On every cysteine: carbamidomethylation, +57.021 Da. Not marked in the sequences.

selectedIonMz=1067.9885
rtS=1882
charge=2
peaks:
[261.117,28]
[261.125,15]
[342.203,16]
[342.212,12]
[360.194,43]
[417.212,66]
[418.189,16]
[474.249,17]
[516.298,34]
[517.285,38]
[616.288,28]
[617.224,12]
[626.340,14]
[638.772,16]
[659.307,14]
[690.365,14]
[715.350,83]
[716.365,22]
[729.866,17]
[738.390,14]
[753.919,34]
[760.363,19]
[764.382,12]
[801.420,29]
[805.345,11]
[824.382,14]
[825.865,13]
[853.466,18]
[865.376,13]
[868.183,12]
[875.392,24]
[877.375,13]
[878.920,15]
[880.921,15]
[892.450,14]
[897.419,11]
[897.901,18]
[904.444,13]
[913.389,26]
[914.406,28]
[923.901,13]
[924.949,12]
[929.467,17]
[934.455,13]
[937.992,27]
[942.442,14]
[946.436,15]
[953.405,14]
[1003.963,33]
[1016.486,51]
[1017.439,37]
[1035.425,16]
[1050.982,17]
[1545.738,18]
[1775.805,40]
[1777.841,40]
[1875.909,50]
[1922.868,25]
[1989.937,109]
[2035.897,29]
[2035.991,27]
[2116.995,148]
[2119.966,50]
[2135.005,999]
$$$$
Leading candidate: VLECNVCGSVKEDEVGVNQ
Estimated confidence: high, 90%
Other candidates: none in contention
Chemical formula: C86H143N25O34S2
Precursor mass error: -2.2 ppm
Matched intensity: 16%
Bonds covered: 9 of 18
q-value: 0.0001
Order taken from the database: C4-N5, G8-V15, N18-Q19
Fragment annotation: y2 at 261.117, y3 at 360.194, y4 at 417.212, y14^2 at 760.363, y17 at 1922.868, y18 at 2035.897, b3 at 342.203, b5 at 616.288, b6 at 715.350, b7 at 875.392, b16 at 1775.805, y17-17^2 at 953.405, b8-18 at 914.406

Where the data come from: The analysed material came from Arabidopsis thaliana. The sample: material: seedlings; time: 10 days; extract: anti-GFP immunoprecipitation. Protease used: trypsin. Instrument: timsTOF Pro (fragmentation by CID).